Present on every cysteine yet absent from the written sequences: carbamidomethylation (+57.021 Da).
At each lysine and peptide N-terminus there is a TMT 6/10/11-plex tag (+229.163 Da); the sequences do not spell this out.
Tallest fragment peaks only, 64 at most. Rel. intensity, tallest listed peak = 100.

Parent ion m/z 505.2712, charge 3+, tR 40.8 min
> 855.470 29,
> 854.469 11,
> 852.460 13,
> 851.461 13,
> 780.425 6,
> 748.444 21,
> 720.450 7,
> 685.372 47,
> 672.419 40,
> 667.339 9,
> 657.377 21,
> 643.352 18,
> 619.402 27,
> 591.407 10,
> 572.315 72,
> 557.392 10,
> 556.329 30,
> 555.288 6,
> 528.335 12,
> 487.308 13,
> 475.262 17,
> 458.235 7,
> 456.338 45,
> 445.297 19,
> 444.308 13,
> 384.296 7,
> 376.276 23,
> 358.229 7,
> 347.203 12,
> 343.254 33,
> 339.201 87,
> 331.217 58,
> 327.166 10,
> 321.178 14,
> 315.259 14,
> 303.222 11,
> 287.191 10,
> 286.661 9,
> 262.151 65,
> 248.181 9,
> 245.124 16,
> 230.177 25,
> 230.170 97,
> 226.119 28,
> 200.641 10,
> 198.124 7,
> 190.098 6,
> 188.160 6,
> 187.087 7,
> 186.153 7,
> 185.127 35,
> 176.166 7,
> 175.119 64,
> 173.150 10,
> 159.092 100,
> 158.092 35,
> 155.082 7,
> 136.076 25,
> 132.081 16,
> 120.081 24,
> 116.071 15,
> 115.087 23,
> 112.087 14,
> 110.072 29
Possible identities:
1. TPQEWAPQTAR, confident, 99%
Modifications: only the fixed ones; Elemental formula: C64[13C]4H105N18[15N]O20; Matched intensity: 43%; Backbone bonds with an ion: 8 of 10; Protein: Torsin-1A-interacting protein 1 (TOR1AIP1, Q5JTV8); Position in protein: 286-296; Protein's organism: Homo sapiens; Observed mass: 1512.792 Da; Stretches of unproven order: P2-Q3, T9-A10
Ions assigned:
  159.092 W immonium
  230.170 tag ion
  572.315 y5
  175.119 y1
  331.217 b1
  685.372 b4
  158.092 y1-NH3
  556.329 b3
  657.377 a4
  643.352 y6
  475.262 y4
  112.087 R-NH3 immonium
  347.203 y3
  528.335 a3
  303.222 a1
  327.166 int PQT
  286.661 y5²⁺
  458.235 y4-NH3
  555.288 y5-NH3

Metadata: Sample organism: Homo sapiens. Sample details: run type: fraction series; material: cells; fraction: 4. Digest: trypsin. The instrument in this experiment was Q Exactive HF; ions were fragmented by HCD.